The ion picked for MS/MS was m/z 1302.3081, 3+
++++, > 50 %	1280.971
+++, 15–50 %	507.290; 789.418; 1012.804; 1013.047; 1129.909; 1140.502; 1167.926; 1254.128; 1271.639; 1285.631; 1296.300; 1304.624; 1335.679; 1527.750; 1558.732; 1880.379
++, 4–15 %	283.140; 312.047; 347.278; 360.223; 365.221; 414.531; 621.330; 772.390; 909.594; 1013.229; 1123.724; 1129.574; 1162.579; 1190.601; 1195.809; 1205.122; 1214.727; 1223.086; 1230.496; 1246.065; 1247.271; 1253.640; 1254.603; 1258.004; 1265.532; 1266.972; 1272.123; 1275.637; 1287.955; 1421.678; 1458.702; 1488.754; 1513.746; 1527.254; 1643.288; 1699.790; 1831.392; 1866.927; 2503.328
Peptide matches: none found
Precursor neutral mass: 3903.902 Da

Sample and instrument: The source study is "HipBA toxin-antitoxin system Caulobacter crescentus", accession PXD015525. Sample species: Caulobacter vibrioides NA1000. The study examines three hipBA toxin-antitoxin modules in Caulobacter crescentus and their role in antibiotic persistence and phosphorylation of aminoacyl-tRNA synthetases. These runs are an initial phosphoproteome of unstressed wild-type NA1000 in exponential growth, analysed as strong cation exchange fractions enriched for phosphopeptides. Recorded for this sample: strain: NA1000; material: cells; genotype: wild type; time: exponential phase; medium: PYE; extract: SCX fraction, IMAC phosphopeptide enrichment. Proteolysis was carried out with trypsin. Instrument used: Q Exactive. Fragmentation used: HCD.